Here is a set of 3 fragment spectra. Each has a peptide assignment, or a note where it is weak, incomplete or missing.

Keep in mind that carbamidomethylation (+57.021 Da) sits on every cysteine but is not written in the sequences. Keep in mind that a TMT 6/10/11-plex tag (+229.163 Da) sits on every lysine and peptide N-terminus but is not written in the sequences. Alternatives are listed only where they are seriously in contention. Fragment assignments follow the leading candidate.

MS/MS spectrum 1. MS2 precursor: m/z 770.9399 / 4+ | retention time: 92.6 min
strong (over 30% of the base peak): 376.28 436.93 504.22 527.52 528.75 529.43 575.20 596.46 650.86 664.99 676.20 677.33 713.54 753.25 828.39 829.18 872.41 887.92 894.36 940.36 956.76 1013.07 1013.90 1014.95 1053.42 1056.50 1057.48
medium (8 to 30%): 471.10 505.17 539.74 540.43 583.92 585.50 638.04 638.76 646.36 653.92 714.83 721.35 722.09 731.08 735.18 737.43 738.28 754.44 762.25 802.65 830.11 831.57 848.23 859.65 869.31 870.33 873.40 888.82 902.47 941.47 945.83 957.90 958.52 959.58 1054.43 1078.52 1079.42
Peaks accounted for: no assignments
Best candidate: unidentified
Measured neutral mass: 3079.730 Da

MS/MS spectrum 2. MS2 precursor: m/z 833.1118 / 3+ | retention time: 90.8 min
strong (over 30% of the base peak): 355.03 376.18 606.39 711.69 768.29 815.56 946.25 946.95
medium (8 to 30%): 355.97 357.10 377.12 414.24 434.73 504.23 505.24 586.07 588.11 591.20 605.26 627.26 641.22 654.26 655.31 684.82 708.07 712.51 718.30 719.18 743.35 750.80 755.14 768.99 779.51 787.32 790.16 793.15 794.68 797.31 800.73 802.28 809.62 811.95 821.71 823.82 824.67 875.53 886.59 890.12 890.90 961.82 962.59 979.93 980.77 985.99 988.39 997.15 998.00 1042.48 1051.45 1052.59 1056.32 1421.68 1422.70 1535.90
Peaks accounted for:
376.18,y1
504.23,y2
591.20,b8^2
605.26,y3
655.31,b9^2
711.69,b10^2
718.30,y4
768.29,b11^2
823.82,b12-18^2
946.95,b14^2
962.59,y6
979.93,y15^2
988.39,b15-18^2
1051.45,b7
1422.70,b10
1535.90,b11
Best candidate: FYPEDVAEELIQ(deam)DITQK, weak, 45%; or FYPEDVAEELIQDITQ(deam)K, very weak, 30%; or FYPEDVAEELIQDITQK selected as M+1, very weak, 20%
Measured neutral mass: 2496.314 Da

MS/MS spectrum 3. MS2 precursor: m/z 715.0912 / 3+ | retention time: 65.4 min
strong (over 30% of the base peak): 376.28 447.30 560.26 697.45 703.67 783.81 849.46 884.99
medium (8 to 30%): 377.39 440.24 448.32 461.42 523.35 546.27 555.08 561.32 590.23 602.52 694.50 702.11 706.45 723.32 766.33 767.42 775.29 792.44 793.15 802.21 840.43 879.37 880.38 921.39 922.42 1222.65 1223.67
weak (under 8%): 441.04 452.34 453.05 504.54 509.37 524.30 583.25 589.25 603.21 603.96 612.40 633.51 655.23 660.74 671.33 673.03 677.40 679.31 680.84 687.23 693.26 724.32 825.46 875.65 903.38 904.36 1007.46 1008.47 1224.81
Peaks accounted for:
376.28,y1
377.39,y1 M+1
440.24,b5^2
447.30,y2
448.32,y2 M+1
461.42,y6^2
555.08,b7^2
560.26,y3
561.32,y3 M+1
723.32,y4
724.32,y4 M+1
766.33,b4
792.44,b11^2
849.46,b12^2
879.37,b5
884.99,b13^2
903.38,y6-18
921.39,y6
1007.46,b6
1222.65,b8
Best candidate: LFYLLQTNPTYLAK, very strong, 99%
Monoisotopic mass: 2142.2495 Da
Share of listed intensity explained: 47%
Bond coverage: 9 of 13
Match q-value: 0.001
Measured neutral mass: 2142.252 Da

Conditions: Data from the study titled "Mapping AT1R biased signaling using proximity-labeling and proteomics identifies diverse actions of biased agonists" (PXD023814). Organism(s): Homo sapiens. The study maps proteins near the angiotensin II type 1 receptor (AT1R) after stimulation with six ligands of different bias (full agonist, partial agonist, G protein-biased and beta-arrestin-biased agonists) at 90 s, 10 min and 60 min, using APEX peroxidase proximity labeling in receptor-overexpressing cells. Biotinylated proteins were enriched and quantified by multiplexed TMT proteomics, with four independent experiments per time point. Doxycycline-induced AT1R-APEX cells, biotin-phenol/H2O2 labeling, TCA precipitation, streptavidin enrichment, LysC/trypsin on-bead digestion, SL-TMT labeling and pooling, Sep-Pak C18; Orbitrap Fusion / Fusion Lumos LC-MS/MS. Experimental condition: material: cells (streptavidin-enriched proximity-labeled proteins); genotype: doxycycline-inducible AT1R-APEX overexpression; extract: biotin-streptavidin enrichment; method: TMT multiplexed labeling, Orbitrap. Protein digestion was performed with trypsin. Fragmentation: CID. Low-resolution MS/MS; allow 0.5 m/z on fragment masses.